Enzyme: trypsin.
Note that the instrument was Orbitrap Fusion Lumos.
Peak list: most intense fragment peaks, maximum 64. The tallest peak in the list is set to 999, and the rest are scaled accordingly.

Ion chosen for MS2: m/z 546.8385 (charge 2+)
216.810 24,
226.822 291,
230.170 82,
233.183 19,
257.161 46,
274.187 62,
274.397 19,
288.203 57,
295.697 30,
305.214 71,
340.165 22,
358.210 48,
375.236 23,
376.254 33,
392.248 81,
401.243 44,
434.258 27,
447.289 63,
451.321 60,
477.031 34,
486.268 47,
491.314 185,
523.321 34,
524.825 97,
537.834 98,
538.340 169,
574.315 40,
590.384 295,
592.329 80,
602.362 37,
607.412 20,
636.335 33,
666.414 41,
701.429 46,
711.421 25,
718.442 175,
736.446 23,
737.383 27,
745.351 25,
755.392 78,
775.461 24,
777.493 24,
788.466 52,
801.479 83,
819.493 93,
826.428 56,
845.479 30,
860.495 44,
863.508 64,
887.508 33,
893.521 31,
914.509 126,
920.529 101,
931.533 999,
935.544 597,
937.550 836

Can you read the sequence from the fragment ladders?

Precursor m/z = 546.8385, charge = 2+, neutral mass = 1091.662 Da.

Starting from water plus a proton (19.018), the y series reads from the C-terminus:
y2 274.187: +255.169 = a gap that fits R + V (order open)
y3 375.236: +101.049 = T
y5 602.362: +227.126 = a gap that fits A + R, or L/I + N, or Q + V (order open)
y6 701.429: +99.067 = V
From the last y ion to the intact peptide (MH+): 391.24 = S with the terminal +304.21

b fragments, read from the N-terminus, starting with one proton (1.007):
b1 392.248: +391.241 = S with the terminal +304.21
b2 491.314: +99.066 = V
b3 590.384: +99.070 = V
b4 718.442: +128.058 = Q
b5 819.493: +101.051 = T
Remaining mass between the last b ion and MH+ - H2O: 255.17 = a gap that fits R + V (order open)

These singly charged ions give only part of the sequence: [TMTpro]-SVVQT[gap 255.169].

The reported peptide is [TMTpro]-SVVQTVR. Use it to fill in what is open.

255.169 = VR (calculated 255.170)
Peptide mass: 1091.662 Da (calculated).

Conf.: confident, 98%
What each peak is: {"257.161": "y2-NH3", "274.187": "y2", "305.214": "intact tag", "358.210": "y3-NH3", "375.236": "y3", "392.248": "b1", "486.268": "y4-NH3", "491.314": "b2", "537.834": "parent-H2O 2+", "590.384": "b3", "602.362": "y5", "701.429": "y6", "718.442": "b4", "801.479": "b5-H2O", "819.493": "b5"}